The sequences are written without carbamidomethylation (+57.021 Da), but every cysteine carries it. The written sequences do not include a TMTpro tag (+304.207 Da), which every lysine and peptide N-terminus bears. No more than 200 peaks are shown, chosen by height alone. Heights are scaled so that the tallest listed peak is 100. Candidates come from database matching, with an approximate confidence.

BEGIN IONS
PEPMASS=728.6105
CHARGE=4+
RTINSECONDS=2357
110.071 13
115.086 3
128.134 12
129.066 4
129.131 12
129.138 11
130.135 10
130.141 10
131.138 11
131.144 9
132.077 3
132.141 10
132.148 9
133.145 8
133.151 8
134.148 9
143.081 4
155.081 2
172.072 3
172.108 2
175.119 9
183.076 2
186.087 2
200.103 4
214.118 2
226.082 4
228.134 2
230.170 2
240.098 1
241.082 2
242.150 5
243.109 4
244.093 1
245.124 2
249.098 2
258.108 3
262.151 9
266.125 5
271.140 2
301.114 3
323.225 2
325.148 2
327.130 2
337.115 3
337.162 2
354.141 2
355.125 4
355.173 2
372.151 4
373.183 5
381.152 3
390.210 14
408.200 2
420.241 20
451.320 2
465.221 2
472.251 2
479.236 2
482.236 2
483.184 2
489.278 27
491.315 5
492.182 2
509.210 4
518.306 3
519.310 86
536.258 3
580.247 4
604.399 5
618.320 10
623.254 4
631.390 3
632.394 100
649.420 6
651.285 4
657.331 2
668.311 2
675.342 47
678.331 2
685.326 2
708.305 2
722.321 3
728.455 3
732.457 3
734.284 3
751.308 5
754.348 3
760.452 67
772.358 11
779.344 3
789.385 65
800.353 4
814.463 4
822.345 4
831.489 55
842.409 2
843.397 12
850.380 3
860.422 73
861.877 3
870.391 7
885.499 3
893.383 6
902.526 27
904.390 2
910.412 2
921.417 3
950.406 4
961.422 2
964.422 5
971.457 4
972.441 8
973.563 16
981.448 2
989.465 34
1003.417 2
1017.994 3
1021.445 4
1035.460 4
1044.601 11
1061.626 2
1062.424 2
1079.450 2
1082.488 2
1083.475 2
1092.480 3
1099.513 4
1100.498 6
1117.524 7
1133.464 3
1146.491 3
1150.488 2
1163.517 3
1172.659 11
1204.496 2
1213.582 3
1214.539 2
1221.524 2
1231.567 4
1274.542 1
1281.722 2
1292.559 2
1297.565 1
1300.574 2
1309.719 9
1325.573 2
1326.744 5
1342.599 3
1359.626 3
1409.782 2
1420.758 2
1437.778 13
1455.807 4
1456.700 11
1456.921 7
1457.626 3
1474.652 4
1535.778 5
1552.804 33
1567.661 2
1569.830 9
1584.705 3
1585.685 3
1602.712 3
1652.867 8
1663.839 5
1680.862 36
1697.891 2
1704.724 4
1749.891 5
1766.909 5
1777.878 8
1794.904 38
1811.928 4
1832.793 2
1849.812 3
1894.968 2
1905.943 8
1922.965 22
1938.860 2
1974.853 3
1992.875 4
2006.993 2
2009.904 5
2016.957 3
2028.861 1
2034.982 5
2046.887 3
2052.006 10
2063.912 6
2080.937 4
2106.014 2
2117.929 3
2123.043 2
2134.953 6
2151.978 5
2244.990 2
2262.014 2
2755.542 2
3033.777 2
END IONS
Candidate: DVLQAAAAQHQDQNQEANGEVQSR
Certainty: firm, 99%
Alternative assignments: -
PTMs: only the fixed ones
Theoretical neutral mass: 2910.4141 Da
Error: -0.4 ppm
Explained intensity: 83%
Bond coverage: 23 of 23
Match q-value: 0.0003
Protein match: Golgin A3 (Golga3, D3ZLD5)
Position in protein: 359-382
Precursor neutral mass: 2910.413 Da
Fragment ions:
110.071	imm. H
115.086	int. AA-CO
128.134	reporter ion
129.131	reporter ion
129.138	reporter ion
130.135	reporter ion
130.141	reporter ion
131.138	reporter ion
131.144	reporter ion
132.141	reporter ion
132.148	reporter ion
133.145	reporter ion
133.151	reporter ion
134.148	reporter ion
143.081	int. AA
172.072	int. NG
172.108	int. QA-CO
175.119	y1
186.087	int. AN
200.103	int. QA
214.118	int. AAA
228.134	int. VQ
240.098	int. QE-H2O
242.150	int. LQ
243.109	int. QN
244.093	int. QD
245.124	y2-NH3
258.108	int. QE
262.151	y2
266.125	int. QH
271.140	int. QAA
301.114	int. NGE
337.162	int. AQH
372.151	int. QDQ
373.183	y3-NH3
381.152	int. HQD
390.210	y3
408.200	int. AAQH
420.241	b1
465.221	int. AQHQ
472.251	y4-NH3
489.278	y4
491.315	a2
509.210	int. QHQD
519.310	b2
604.399	a3
618.320	y5
632.394	b3
657.331	y6-H2O
675.342	y6
732.457	a4
760.452	b4
772.358	y7-NH3
789.385	y7
814.463	b5-NH3
831.489	b5
842.409	y8-H2O
843.397	y8-NH3
860.422	y8
861.877	y15-NH3 2+
870.391	y15 2+
885.499	b6-NH3
902.526	b6
961.422	y17-NH3 2+
971.457	y9-H2O
972.441	y9-NH3
973.563	b7
989.465	y9
1017.994	b16-NH3 2+
1044.601	b8
1099.513	y10-H2O
1100.498	y10-NH3
1117.524	y10
1172.659	b9
1214.539	y11-NH3
1231.567	y11
1281.722	a10
1309.719	b10
1342.599	y12-NH3
1359.626	y12
1409.782	a11
1420.758	b11-NH3
1437.778	b11
1457.626	y13-NH3
1474.652	y13
1535.778	b12-NH3
1552.804	b12
1584.705	y14-H2O
1585.685	y14-NH3
1602.712	y14
1652.867	a13
1663.839	b13-NH3
1680.862	b13
1766.909	a14
1777.878	b14-NH3
1794.904	b14
1849.812	y16-H2O
1894.968	a15
1905.943	b15-NH3
1922.965	b15
1938.860	y17
1992.875	y18-NH3
2009.904	y18
2034.982	b16-NH3
2052.006	b16
2063.912	y19-NH3
2080.937	y19
2106.014	b17-NH3
2123.043	b17
2134.953	y20-NH3
2151.978	y20
2262.014	y21-H2O

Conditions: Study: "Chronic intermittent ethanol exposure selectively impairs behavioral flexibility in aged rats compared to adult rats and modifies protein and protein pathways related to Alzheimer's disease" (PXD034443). Sample origin: Rattus norvegicus. Experimental condition: material: hippocampus; time: aged (70 weeks old at start); tmt mix: ethanol gavage and water gavage rats; fraction: 15. The protease used was trypsin. The instrument used was Q Exactive HF.